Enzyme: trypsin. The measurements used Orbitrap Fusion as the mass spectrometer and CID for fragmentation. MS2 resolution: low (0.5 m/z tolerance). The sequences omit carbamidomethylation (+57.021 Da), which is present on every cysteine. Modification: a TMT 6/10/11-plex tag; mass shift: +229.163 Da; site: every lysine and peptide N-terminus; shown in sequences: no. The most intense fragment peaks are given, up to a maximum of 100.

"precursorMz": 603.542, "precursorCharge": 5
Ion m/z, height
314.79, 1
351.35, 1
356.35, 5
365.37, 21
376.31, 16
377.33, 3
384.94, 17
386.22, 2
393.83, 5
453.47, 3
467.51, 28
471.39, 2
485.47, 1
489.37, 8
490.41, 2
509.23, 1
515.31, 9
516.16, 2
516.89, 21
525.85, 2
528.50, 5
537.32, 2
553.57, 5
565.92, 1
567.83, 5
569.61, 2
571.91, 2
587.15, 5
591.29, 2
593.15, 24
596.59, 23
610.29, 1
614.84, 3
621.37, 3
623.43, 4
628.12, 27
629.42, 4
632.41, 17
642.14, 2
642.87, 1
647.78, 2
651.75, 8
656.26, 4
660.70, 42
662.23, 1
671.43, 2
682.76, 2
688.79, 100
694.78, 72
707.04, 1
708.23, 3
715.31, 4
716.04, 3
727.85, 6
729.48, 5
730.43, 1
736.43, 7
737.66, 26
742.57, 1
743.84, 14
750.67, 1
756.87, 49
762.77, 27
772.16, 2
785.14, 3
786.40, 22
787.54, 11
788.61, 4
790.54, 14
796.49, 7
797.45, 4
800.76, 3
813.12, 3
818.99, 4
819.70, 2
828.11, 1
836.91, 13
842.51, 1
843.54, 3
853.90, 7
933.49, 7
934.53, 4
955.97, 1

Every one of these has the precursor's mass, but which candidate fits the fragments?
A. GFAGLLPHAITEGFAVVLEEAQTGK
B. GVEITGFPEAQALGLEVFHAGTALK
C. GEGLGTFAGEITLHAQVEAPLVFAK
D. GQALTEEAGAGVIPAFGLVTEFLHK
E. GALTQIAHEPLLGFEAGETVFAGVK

B fits best.

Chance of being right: 0.99
Explained peaks: 365.37 -> b5^2+; 376.31 -> y1; 377.33 -> y1 13C; 467.51 -> b7^2+; 471.39 -> y2-H2O; 489.37 -> y2; 490.41 -> y2 13C; 515.31 -> b3; 516.16 -> b3 13C; 694.78 -> y18^3+; 729.48 -> b5; 730.43 -> b5 13C; 736.43 -> y12^2+; 762.77 -> y20^3+ or b13-H2O^2+; 786.40 -> b6; 787.54 -> b6 13C; 933.49 -> b7; 934.53 -> b7 13C